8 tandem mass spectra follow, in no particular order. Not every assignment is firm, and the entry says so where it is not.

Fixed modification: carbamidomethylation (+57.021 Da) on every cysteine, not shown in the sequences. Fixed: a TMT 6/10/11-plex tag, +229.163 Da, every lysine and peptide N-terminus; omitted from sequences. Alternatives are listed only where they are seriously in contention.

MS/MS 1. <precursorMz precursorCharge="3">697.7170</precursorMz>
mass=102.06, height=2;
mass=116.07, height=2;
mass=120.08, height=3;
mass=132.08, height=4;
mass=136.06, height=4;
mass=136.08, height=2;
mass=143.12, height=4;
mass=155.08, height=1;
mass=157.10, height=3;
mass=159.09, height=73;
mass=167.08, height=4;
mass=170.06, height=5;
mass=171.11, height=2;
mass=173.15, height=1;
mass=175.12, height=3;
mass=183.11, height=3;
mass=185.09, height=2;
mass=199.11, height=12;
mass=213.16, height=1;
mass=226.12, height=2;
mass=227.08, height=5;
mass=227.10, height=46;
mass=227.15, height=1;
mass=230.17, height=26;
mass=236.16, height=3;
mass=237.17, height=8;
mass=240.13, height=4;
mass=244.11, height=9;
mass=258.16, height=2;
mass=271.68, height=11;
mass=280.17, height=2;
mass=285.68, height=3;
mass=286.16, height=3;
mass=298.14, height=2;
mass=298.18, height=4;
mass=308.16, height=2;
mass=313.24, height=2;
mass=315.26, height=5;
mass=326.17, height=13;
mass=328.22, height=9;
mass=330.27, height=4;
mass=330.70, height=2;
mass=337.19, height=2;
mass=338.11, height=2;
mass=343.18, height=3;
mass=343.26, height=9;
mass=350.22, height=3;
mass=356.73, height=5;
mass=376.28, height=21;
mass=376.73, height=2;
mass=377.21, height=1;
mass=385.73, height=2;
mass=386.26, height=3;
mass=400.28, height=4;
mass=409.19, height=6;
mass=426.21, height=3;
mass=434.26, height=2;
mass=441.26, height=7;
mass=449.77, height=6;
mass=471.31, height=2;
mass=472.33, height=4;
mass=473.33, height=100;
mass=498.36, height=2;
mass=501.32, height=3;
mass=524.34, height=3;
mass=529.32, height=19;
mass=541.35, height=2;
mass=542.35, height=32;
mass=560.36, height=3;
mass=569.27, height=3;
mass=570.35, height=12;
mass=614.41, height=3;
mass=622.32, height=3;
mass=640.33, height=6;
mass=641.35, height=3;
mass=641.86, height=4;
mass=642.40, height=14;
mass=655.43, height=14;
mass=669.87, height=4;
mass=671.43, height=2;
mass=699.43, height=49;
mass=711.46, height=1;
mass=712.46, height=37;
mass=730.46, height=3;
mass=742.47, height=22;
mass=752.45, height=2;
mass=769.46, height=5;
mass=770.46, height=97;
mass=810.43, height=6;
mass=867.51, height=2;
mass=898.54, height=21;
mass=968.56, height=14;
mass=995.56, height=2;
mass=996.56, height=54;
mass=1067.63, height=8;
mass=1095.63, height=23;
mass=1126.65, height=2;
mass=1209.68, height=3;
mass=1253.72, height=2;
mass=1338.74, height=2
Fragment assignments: 376.28 -> y1, 473.33 -> y2, 237.17 -> y2++, 640.33 -> y3, 377.21 -> y4++, 810.43 -> y5, 343.26 -> b1, 400.28 -> b2, 529.32 -> b3, 642.40 -> b4, 699.43 -> b5, 770.46 -> b6, 867.51 -> b7, 996.56 -> b8, 1095.63 -> b9, 1338.74 -> b11, 542.35 -> y3-H3PO4, 622.32 -> y3-H2O, 271.68 -> y3-H3PO4++, 655.43 -> y4-H3PO4, 328.22 -> y4-H3PO4++, 712.46 -> y5-H3PO4, 356.73 -> y5-H3PO4++, 898.54 -> y6-H3PO4, 449.77 -> y6-H3PO4++, 1126.65 -> y8-H3PO4, 752.45 -> b6-H2O, 315.26 -> a1, 501.32 -> a3, 614.41 -> a4, 671.43 -> a5, 742.47 -> a6, 968.56 -> a8, 1067.63 -> a9, 143.12 -> int(LG-CO), 171.11 -> int(LG), 199.11 -> int(PE-CO), 226.12 -> int(GAP), 227.10 -> int(PE), 244.11 -> int(WG), 258.16 -> int(VW-CO), 286.16 -> int(VW), 298.14 -> int(APE), 308.16 -> int(PEV-H2O), 326.17 -> int(PEV), 338.11 -> int(GLS[+79.9663]), 343.18 -> int(VWG), 569.27 -> int(PEVWG), 102.06 -> imm E, 159.09 -> imm W, 230.17 -> whole tag
Top hit: IGELGAPEVWGLS[+79.9663]PK - 99%
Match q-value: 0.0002

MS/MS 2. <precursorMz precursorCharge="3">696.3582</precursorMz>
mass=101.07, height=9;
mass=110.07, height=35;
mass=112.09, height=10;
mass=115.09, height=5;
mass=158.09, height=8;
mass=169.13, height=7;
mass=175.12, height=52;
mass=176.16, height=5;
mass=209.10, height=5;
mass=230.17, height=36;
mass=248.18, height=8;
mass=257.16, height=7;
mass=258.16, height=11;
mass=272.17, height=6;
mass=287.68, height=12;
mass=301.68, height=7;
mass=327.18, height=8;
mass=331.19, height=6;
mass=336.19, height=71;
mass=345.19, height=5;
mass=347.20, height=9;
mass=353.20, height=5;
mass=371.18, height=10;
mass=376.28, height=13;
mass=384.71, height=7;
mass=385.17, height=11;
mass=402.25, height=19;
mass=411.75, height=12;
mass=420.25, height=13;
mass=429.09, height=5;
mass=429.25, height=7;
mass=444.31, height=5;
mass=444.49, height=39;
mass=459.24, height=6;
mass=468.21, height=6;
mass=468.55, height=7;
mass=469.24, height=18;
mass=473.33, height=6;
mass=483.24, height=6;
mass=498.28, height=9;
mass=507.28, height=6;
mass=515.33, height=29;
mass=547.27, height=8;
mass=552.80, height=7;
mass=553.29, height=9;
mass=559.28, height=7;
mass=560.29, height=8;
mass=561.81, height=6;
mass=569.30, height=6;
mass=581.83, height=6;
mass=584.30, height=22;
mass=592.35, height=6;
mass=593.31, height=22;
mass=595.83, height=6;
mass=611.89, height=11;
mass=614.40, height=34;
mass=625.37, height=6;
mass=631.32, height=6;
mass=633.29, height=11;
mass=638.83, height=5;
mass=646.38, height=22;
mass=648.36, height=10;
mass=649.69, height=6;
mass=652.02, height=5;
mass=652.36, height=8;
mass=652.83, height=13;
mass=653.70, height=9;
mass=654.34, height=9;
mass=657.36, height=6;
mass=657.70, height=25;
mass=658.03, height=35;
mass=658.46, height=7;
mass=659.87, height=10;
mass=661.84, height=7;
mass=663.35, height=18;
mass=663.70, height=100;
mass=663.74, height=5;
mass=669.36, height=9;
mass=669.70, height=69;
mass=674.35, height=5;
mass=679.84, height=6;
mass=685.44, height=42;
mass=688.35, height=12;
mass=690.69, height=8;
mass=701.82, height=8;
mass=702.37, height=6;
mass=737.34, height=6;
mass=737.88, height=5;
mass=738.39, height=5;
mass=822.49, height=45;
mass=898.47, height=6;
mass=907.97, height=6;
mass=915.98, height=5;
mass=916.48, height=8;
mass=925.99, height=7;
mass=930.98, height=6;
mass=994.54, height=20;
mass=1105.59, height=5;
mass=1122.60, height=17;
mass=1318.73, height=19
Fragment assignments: 175.12 -> y1, 402.25 -> y4, 515.33 -> y5, 614.40 -> y6, 685.44 -> y7, 822.49 -> y8, 411.75 -> y8++, 994.54 -> y10, 1122.60 -> y11, 561.81 -> y11++, 1318.73 -> y13, 659.87 -> y13++, 258.16 -> b2++, 301.68 -> b3++, 385.17 -> b4++, 483.24 -> b6++, 547.27 -> b7++, 633.29 -> b9++, 701.82 -> b10++, 737.34 -> b11++, 158.09 -> y1-NH3, 257.16 -> y2-NH3, 552.80 -> y11-H2O++, 553.29 -> y11-NH3++, 336.19 -> b4-H3PO4++, 384.71 -> b5-H3PO4++, 498.28 -> b7-H3PO4++, 584.30 -> b9-H3PO4++, 652.83 -> b10-H3PO4++, 688.35 -> b11-H3PO4++, 737.88 -> b12-H3PO4++, 663.70 -> prec-H3PO4+++, 690.69 -> prec-NH3+++, 209.10 -> int(HA), 101.07 -> imm Q, 110.07 -> imm H, 112.09 -> imm R-NH3, 230.17 -> whole tag, 738.39 -> b12-H3PO4++ isotope
Top hit: ERSS[+79.9663]PVQGDHAVLGAVR - 98%
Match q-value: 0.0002
From protein: Protein FAM117A (Fam117a, A6HI97)
Residues: 175-191

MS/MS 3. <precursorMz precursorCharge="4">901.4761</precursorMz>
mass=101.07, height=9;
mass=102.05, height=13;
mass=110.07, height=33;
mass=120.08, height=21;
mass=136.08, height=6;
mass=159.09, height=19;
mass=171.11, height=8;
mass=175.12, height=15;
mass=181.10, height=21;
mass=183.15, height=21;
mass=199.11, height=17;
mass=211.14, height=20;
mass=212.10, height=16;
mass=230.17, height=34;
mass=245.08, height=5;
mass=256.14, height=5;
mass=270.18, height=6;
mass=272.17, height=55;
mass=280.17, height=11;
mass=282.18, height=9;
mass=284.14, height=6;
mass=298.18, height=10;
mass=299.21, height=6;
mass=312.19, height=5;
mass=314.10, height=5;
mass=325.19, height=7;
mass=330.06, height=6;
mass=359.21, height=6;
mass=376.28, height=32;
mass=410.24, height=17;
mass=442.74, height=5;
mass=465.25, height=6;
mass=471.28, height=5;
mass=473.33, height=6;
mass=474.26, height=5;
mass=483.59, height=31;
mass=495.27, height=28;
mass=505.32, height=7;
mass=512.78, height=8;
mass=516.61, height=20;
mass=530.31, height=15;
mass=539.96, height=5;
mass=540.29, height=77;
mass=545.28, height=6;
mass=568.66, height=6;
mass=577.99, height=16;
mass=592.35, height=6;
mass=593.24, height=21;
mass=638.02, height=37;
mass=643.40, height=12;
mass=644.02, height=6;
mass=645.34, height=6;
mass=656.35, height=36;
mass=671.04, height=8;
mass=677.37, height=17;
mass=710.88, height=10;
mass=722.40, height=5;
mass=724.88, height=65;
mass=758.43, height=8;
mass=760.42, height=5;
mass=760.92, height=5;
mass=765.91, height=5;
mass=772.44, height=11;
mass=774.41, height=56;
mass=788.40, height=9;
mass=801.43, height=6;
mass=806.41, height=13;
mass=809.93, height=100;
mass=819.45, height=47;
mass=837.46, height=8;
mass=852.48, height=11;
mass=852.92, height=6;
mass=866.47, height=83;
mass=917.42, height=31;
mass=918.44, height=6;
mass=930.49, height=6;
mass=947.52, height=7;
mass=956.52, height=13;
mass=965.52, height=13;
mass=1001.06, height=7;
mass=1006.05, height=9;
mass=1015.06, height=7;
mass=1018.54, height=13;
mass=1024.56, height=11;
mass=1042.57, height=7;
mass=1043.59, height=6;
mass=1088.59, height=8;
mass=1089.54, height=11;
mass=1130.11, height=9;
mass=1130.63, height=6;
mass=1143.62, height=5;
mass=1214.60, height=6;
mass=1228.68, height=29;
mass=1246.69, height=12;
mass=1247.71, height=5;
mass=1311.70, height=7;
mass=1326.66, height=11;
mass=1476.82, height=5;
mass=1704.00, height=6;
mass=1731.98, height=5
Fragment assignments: 175.12 -> y1, 272.17 -> y2, 593.24 -> y5, 917.42 -> y8, 1326.66 -> y12, 359.21 -> b1, 1024.56 -> b7, 512.78 -> b7++, 1311.70 -> b10, 656.35 -> b10++, 724.88 -> b11++, 483.59 -> b11+++, 774.41 -> b12++, 516.61 -> b12+++, 809.93 -> b13++, 540.29 -> b13+++, 866.47 -> b14++, 577.99 -> b14+++, 965.52 -> b16++, 644.02 -> b16+++, 1015.06 -> b17++, 1088.59 -> b18++, 495.27 -> y5-H3PO4, 722.40 -> y7-H3PO4, 819.45 -> y8-H3PO4, 474.26 -> y9-H3PO4++, 1018.54 -> y10-H3PO4, 1228.68 -> y12-H3PO4, 765.91 -> b12-NH3++, 956.52 -> b16-H2O++, 1006.05 -> b17-H2O++, 1130.11 -> b19-H2O++, 171.11 -> int(VA), 181.10 -> int(PT-H2O), 183.15 -> int(LP-CO), 199.11 -> int(PT), 211.14 -> int(LP), 212.10 -> int(PN), 280.17 -> int(LPS-H2O), 282.18 -> int(ALP), 298.18 -> int(LPS), 312.19 -> int(LPT), 325.19 -> int(PNL), 410.24 -> int(PLAQ), 101.07 -> imm Q, 102.05 -> imm E, 110.07 -> imm H, 120.08 -> imm F, 230.17 -> whole tag
Top hit: ELPSRPDGVMHVALPTVFTPLAQPNLPGS[+79.9663]PR - 99%
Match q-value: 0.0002
From protein: von Willebrand factor A domain containing 5B2 (Vwa5b2, D4A7U5)
Residues: 139-169

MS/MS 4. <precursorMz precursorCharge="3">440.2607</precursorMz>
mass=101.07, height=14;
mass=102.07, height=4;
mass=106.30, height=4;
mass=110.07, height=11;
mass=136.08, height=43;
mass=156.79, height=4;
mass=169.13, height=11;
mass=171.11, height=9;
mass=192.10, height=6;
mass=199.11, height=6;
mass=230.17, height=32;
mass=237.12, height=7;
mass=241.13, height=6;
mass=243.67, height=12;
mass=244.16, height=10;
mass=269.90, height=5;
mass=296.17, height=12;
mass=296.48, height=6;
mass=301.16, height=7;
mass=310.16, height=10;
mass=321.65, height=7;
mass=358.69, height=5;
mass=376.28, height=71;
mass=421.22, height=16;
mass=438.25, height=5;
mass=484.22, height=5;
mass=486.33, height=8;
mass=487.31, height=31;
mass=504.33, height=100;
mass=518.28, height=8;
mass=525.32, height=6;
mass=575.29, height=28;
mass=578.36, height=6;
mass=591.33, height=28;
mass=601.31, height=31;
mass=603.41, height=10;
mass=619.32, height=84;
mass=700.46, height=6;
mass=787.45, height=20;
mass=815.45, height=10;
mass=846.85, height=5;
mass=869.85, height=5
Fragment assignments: 376.28 -> y1, 504.33 -> y2, 603.41 -> y3, 700.46 -> y4, 619.32 -> b3, 815.45 -> b5, 486.33 -> y2-H2O, 487.31 -> y2-NH3, 244.16 -> y2-NH3++, 101.07 -> imm Q, 230.17 -> whole tag
Top hit: M[+15.9949]ELPVQK - 50%; alternatively none of these - 50%

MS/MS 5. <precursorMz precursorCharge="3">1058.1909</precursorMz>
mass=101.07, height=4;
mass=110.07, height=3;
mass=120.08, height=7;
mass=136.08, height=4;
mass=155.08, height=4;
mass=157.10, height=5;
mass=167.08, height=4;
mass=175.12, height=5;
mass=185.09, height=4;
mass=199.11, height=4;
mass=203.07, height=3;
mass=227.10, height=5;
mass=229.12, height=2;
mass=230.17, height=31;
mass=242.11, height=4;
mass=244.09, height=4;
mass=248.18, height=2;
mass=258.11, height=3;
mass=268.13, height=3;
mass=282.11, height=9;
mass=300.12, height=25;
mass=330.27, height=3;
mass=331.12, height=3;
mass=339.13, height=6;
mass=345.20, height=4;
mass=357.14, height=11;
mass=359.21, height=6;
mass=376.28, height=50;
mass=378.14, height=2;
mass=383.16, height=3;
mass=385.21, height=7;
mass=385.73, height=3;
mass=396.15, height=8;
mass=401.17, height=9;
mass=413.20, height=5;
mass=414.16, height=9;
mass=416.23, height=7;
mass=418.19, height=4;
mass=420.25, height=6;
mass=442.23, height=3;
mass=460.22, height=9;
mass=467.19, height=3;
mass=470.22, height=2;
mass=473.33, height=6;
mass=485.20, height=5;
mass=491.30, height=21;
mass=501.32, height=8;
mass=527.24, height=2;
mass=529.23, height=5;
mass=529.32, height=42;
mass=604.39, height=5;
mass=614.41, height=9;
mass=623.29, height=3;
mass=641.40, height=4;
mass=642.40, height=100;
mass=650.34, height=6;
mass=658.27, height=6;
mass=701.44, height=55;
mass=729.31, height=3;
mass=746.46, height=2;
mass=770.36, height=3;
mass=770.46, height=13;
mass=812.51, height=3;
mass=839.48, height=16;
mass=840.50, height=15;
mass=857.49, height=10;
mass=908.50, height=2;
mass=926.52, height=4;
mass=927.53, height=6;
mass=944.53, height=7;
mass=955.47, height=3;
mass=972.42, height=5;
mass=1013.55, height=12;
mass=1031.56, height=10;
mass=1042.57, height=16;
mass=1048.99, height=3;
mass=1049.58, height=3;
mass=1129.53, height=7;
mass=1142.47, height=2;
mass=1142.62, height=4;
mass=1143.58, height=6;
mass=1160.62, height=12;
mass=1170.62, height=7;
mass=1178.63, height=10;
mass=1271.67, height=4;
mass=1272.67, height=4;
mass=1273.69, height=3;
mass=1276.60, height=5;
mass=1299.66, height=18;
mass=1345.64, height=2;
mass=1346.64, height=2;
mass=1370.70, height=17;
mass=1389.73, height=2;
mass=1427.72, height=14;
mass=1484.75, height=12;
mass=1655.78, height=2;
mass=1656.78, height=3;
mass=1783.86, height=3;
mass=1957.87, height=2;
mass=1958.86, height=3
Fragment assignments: 376.28 -> y1, 491.30 -> y2, 604.39 -> y3, 701.44 -> y4, 955.47 -> y6, 1129.53 -> y8, 1276.60 -> y9, 359.21 -> b1, 416.23 -> b2, 529.32 -> b3, 642.40 -> b4, 840.50 -> b6, 927.53 -> b7, 1042.57 -> b8, 1170.62 -> b9, 1299.66 -> b10, 1370.70 -> b11, 1427.72 -> b12, 1484.75 -> b13, 1783.86 -> b16, 770.46 -> y5-H3PO4, 385.73 -> y5-H3PO4++, 857.49 -> y6-H3PO4, 944.53 -> y7-H3PO4, 1031.56 -> y8-H3PO4, 1178.63 -> y9-H3PO4, 501.32 -> a3, 614.41 -> a4, 812.51 -> a6, 1142.62 -> a9, 1271.67 -> a10, 155.08 -> int(GP), 157.10 -> int(PS-CO), 167.08 -> int(PS-H2O), 185.09 -> int(PS), 199.11 -> int(PT), 203.07 -> int(SD), 229.12 -> int(DI), 242.11 -> int(GPS), 244.09 -> int(DQ), 258.11 -> int(QE), 282.11 -> int(PSD-H2O), 300.12 -> int(PSD), 331.12 -> int(SDQ), 357.14 -> int(GPSD), 378.14 -> int(S[+79.9663]PL), 401.17 -> int(PTSD), 413.20 -> int(PSDI), 529.23 -> int(PTSDQ), 658.27 -> int(PTSDQE), 101.07 -> imm Q, 120.08 -> imm F, 230.17 -> whole tag, 1272.67 -> a10 isotope
Top hit: EGLLPTSDQEAGGPSDIFSSSS[+79.9663]PLDK - 98%
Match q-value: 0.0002

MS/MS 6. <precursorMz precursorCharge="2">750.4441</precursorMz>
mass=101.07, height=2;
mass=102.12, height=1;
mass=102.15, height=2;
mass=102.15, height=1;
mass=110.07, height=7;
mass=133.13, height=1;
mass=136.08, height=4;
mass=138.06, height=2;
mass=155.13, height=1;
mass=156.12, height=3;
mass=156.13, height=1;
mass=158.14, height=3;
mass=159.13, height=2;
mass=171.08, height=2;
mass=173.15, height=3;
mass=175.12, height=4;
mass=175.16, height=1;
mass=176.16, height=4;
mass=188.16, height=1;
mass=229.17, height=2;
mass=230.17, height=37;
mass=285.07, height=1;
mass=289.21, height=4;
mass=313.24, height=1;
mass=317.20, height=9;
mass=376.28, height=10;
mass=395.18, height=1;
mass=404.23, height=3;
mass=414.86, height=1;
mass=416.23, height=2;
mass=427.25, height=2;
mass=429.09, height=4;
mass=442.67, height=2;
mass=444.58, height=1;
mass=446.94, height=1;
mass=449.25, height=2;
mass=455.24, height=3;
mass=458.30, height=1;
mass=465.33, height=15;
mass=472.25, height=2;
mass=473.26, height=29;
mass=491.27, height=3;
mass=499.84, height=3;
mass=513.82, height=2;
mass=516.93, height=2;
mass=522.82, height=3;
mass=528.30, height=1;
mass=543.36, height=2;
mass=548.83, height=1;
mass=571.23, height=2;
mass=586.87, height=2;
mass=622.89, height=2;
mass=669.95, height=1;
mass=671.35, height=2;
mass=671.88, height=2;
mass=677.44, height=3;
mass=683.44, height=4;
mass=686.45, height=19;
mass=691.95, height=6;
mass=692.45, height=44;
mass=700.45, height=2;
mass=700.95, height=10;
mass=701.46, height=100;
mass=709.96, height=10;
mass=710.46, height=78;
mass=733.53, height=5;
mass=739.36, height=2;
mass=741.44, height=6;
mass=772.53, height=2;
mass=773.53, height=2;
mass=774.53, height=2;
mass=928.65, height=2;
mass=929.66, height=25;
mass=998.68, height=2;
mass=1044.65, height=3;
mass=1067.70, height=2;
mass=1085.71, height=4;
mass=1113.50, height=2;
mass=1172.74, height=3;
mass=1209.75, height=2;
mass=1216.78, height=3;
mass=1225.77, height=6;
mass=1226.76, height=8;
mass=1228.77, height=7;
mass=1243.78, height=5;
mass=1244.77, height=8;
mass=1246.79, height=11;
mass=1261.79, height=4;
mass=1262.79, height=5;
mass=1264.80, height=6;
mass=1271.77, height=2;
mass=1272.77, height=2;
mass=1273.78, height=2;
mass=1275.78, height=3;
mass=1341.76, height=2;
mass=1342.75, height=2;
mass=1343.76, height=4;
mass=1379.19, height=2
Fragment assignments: 376.28 -> y1, 733.53 -> y2, 929.66 -> y4, 465.33 -> y4++, 548.83 -> y5++, 317.20 -> b1, 404.23 -> b2, 571.23 -> b3, 998.68 -> y5-H3PO4, 499.84 -> y5-H3PO4++, 1085.71 -> y6-H3PO4, 543.36 -> y6-H3PO4++, 473.26 -> b3-H3PO4, 513.82 -> b6-H3PO4++, 289.21 -> a1, 701.46 -> prec-H3PO4++, 741.44 -> prec-H2O++, 230.17 -> whole tag
Top hit: SSS[+79.9663]PVKK - 99%
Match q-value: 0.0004

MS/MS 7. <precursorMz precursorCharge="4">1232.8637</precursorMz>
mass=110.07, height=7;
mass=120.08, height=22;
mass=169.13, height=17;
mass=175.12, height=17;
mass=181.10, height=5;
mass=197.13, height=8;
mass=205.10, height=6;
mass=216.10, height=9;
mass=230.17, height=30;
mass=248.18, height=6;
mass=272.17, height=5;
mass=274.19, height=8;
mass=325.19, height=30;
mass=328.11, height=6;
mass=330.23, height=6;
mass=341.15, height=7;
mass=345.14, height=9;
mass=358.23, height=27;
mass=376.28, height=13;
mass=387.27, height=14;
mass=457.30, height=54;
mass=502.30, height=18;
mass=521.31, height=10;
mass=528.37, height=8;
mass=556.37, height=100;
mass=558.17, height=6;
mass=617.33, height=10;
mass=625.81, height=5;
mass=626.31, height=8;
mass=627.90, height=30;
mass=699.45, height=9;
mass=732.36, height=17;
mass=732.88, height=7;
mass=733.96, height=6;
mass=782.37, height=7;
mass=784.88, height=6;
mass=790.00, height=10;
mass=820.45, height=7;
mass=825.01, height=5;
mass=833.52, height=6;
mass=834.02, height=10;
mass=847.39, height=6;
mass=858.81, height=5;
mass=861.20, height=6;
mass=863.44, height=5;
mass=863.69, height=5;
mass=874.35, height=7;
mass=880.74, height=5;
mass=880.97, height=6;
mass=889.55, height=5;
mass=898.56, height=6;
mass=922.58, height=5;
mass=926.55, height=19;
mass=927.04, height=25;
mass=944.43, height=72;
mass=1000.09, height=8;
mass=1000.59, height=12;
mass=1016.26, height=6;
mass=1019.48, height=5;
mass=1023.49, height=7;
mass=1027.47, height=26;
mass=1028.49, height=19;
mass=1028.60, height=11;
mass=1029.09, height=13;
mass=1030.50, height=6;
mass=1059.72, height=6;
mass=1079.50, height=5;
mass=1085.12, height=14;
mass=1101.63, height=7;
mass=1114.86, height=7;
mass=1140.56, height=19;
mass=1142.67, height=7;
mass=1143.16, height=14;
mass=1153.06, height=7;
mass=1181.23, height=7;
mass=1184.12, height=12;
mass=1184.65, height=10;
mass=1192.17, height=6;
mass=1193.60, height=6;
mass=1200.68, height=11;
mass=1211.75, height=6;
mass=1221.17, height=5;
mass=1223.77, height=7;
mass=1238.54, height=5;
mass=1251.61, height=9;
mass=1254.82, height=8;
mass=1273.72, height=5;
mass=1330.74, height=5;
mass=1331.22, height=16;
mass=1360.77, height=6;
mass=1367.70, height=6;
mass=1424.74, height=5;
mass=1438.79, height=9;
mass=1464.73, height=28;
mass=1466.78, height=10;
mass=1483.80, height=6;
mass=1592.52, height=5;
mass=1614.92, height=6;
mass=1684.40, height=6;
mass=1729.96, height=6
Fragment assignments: 175.12 -> y1, 274.19 -> y2, 387.27 -> y3, 502.30 -> y4, 617.33 -> y5, 732.36 -> y6, 847.39 -> y7, 944.43 -> y8, 1238.54 -> y10, 1027.47 -> y17++, 358.23 -> b1, 457.30 -> b2, 556.37 -> b3, 1254.82 -> b7, 627.90 -> b7++, 790.00 -> b10++, 833.52 -> b11++, 926.55 -> b13++, 1000.09 -> b14++, 1028.60 -> b15++, 1085.12 -> b16++, 1330.74 -> b20++, 1140.56 -> y10-H3PO4, 1367.70 -> y12-H3PO4, 1464.73 -> y13-H3PO4, 732.88 -> y13-H3PO4++, 825.01 -> b11-NH3++, 330.23 -> a1, 528.37 -> a3, 169.13 -> int(VP-CO), 197.13 -> int(VP), 205.10 -> int(FG), 216.10 -> int(SQ), 325.19 -> int(PNI), 328.11 -> int(PDD), 341.15 -> int(NEP), 345.14 -> int(TNE), 558.17 -> int(PDDDD), 699.45 -> int(PPFK), 120.08 -> imm F, 230.17 -> whole tag, 834.02 -> b11++ isotope, 927.04 -> b13++ isotope, 1000.59 -> b14++ isotope
Top hit: QVVPPFKPNISGEFGLDNFDSQFTNEPVQLT[+79.9663]PDDDDIVR - 99%
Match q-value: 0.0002

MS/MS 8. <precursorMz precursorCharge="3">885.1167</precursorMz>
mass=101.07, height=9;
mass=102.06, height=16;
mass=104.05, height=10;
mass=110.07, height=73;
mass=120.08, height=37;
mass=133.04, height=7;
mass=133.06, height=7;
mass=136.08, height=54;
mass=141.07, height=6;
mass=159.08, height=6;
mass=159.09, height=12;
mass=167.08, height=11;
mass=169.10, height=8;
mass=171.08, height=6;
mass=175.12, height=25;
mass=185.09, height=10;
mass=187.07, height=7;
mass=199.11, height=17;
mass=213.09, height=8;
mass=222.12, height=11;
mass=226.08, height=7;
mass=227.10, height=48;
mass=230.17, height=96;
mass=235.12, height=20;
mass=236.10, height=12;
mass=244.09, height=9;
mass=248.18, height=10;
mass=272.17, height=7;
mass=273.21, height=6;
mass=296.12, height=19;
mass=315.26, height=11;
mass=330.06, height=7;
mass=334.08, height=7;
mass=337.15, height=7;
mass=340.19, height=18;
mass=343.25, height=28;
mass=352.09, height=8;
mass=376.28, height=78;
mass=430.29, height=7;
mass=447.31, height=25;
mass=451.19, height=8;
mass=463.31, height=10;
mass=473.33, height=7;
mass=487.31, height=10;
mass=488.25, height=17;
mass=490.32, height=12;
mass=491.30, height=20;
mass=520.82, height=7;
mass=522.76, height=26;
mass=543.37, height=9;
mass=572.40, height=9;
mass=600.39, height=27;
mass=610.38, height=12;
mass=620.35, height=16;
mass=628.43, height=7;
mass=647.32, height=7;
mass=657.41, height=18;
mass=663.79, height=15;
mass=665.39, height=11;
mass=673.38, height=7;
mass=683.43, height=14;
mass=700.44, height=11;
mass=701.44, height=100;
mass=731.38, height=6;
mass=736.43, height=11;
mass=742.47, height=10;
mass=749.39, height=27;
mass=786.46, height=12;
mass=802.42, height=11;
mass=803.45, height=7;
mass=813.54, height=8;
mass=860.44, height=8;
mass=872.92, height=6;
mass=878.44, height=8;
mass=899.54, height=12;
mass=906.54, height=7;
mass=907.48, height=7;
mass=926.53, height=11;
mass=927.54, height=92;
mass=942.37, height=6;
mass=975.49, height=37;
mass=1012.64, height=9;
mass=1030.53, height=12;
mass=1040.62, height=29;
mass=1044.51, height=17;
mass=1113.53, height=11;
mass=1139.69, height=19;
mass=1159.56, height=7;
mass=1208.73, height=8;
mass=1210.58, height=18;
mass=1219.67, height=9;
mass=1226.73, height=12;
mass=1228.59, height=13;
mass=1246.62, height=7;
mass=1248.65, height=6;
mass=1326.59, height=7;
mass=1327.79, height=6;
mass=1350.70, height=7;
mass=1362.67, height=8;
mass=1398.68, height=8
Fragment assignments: 376.28 -> y1, 491.30 -> y2, 620.35 -> y3, 749.39 -> y4, 878.44 -> y5, 975.49 -> y6, 488.25 -> y6++, 663.79 -> y9++, 343.25 -> b1, 487.31 -> b3, 600.39 -> b4, 701.44 -> b5, 927.54 -> b7, 1040.62 -> b8, 1139.69 -> b9, 1226.73 -> b10, 731.38 -> y4-H2O, 1044.51 -> y7-H3PO4, 522.76 -> y7-H3PO4++, 1228.59 -> y9-H3PO4, 683.43 -> b5-H2O, 315.26 -> a1, 572.40 -> a4, 899.54 -> a7, 334.08 -> int(PSS[+79.9663]-H2O), 340.19 -> int(PEI), 352.09 -> int(PSS[+79.9663]), 102.06 -> imm E, 230.17 -> whole tag
Top hit: LGSLTPEIVSTPSS[+79.9663]PEEEDK - 95%
From protein: UBX domain-containing protein 2B (Ubxn2b, P0C627)
Residues: 222-241

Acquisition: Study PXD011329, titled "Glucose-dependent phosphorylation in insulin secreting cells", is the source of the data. The sample is from Rattus norvegicus. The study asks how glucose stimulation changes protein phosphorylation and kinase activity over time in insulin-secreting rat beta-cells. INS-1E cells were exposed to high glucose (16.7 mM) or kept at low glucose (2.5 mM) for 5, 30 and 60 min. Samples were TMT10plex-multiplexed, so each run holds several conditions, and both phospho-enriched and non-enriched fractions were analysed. Proteolytic enzyme: trypsin. The data come from LTQ Orbitrap Elite.